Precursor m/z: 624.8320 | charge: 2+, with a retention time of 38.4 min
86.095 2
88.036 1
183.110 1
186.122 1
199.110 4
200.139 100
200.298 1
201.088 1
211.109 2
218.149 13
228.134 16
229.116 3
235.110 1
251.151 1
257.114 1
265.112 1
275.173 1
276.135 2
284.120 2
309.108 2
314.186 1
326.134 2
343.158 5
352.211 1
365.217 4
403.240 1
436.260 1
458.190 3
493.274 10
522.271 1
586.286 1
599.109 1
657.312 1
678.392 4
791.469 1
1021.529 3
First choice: NIDDLK(+57.02)GAFAK - 90%
Modified residues: carbamidomethylation on K6
Molecular formula: C55H89N15O18
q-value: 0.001
Order not fixed by the main ion series: N1-I2, A10-K11
Peak annotations: 86.10 (imm(L/I)), 200.14 (a2+), 211.11 (b2-NH3+), 218.15 (y2+), 228.13 (b2+), 229.12 (int. ID), 276.14 (int. GAF), 326.13 (b3-NH3+), 343.16 (b3+), 365.22 (y3+), 436.26 (y4+), 458.19 (b4+), 493.27 (y5+), 678.39 (y6+), 791.47 (y7+), 1021.53 (y9+)

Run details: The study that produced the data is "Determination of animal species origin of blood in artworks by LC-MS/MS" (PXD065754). Experimental condition: extract: tryptic peptide digest. enzyme=trypsin. Tandem mass spectra were obtained on timsTOF HT.